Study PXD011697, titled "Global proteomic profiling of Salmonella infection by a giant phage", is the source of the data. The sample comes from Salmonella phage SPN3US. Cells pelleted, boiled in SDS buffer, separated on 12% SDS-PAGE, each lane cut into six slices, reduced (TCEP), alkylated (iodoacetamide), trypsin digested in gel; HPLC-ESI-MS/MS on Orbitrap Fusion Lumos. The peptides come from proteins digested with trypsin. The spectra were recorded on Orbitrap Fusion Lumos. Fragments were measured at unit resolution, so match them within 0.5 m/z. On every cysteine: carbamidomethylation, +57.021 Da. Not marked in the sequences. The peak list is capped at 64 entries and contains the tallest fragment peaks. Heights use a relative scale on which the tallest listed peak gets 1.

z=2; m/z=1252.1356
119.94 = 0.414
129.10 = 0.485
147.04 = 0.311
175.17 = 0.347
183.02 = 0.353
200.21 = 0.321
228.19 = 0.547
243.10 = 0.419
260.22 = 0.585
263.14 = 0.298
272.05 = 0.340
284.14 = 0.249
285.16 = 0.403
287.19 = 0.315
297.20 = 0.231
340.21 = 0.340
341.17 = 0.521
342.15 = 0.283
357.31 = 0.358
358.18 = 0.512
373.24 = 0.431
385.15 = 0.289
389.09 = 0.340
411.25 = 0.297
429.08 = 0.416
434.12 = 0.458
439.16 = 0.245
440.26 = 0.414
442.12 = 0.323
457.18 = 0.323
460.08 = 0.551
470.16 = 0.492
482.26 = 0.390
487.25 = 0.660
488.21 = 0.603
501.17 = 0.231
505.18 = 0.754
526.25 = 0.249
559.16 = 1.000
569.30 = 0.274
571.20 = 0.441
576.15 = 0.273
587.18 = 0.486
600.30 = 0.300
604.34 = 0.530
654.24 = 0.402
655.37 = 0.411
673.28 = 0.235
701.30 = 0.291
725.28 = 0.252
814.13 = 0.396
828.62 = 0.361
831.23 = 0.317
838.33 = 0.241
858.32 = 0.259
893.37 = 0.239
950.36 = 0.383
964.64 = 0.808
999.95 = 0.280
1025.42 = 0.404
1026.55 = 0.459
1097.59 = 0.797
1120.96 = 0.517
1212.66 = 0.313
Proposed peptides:
#1 FDGNAVNICANDDLRDILNLLK (confident, 99%)
Chemical formula: C107H175N31O36S
Calculated monoisotopic mass: 2502.2537 Da
Precursor mass error: +1.2 ppm
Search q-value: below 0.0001
Species: Salmonella phage
Measured neutral mass: 2502.257 Da
Peak labels: [(129.10, "y_1-H2O"), (147.04, "y_1"), (260.22, "y_2"), (263.14, "b_2"), (373.24, "y_3"), (434.12, "b_4"), (487.25, "y_4"), (505.18, "b_5"), (576.15, "a_6"), (587.18, "b_6-NH3"), (600.30, "y_5"), (604.34, "b_6"), (701.30, "b_7-NH3"), (828.62, "y_7"), (831.23, "b_8"), (838.33, "b_15 2+"), (893.37, "y_15 2+"), (999.95, "y_17 2+ or b_18-H2O 2+"), (1097.59, "y_9"), (1120.96, "y_20 2+"), (1212.66, "y_10")]